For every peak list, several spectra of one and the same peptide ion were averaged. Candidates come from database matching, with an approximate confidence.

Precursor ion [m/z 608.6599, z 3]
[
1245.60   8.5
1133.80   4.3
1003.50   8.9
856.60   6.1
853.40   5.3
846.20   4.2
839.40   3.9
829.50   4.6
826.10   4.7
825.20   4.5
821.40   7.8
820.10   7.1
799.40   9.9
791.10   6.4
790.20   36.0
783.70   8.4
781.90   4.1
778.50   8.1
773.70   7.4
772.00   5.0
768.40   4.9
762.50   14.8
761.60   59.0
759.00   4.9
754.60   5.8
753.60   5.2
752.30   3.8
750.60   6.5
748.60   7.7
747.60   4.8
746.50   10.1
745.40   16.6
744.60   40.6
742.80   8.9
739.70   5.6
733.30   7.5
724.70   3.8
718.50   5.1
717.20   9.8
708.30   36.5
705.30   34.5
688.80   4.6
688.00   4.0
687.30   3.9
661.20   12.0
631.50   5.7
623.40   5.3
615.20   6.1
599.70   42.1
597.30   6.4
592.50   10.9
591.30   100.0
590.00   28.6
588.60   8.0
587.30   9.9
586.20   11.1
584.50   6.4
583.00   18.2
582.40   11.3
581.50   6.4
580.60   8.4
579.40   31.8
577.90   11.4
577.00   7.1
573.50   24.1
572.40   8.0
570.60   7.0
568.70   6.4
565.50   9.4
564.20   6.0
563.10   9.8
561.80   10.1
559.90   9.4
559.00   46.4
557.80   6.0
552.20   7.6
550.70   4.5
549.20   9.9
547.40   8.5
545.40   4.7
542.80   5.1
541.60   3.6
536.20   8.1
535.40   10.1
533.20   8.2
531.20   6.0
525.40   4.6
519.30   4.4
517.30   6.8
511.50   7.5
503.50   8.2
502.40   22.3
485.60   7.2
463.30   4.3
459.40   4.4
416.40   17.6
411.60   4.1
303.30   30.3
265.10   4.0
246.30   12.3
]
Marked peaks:
ion	m/z
y2	246.30
y3	303.30
y4	416.40
y5	579.40
y6	708.30
y12^2	661.20
y13^2	742.80
y14^2	799.40
b10^2	559.00
b11	1245.60
b11^2	623.40
b12^2	705.30
b13^2	761.60
b14^2	790.20
y5+i	580.60
Peptide call: LNIYTAQQALEYIGAR
Assignment confidence: 0.99
Formula: C82H130N22O25; Monoisotopic mass: 1822.9577 Da; Protein: DNA-directed RNA polymerase III subunit RPC2 (rpc2, Q10233); Location: 301-316; Protein's organism: Schizosaccharomyces pombe; Stretches of unproven order: L1-N2, T5-L10, A15-R16

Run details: The origin of the sample is Schizosaccharomyces pombe. Peptide fragmentation: CID. Fragment tolerance: 0.5 m/z.